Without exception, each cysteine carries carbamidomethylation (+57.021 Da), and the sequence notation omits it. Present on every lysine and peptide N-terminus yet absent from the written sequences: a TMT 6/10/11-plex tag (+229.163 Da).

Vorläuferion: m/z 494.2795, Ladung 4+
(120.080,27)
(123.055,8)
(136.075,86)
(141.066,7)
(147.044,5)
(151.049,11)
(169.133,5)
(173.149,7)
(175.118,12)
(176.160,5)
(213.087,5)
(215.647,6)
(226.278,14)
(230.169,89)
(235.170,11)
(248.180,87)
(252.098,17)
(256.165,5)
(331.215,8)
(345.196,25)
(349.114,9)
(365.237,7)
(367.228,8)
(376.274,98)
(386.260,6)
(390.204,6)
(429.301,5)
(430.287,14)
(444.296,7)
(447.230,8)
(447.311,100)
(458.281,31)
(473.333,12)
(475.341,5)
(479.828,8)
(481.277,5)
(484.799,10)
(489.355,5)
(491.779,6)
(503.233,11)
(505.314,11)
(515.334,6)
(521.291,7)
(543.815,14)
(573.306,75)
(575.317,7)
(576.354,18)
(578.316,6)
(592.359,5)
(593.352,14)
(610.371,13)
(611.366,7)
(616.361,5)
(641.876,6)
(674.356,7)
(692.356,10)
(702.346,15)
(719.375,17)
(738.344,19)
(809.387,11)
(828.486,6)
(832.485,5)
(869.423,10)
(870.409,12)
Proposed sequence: YAGGNPVCVRPTPK (99%)
Theoretical neutral mass: 1973.0922 Da | Share of listed intensity explained: 32% | Cleavages seen: 7 of 13 | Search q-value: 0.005 | From protein: PCNA-associated factor (PCLAF, Q15004) | Protein positions: 47-60 | Taxon: Homo sapiens | Precursor neutral mass: 1973.089 Da
Labelled peaks: 376.274: y1, 473.333: y2, 543.815: y7++, 593.352: y8++, 641.876: y9++, 521.291: b3, 578.316: b4, 692.356: b5, 674.356: b5-H2O, 365.237: a1, 136.075: Y immonium, 230.169: cleaved tag

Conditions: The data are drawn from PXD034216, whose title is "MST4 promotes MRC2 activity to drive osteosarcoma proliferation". The sample was sourced from Homo sapiens. Recorded for this sample: strain: SaOS-2; material: osteosarcoma cells; tmt mix: MST4 overexpression and empty vector control, three replicates each. The digest was prepared with trypsin. Instrument: Orbitrap Fusion (fragmentation by HCD).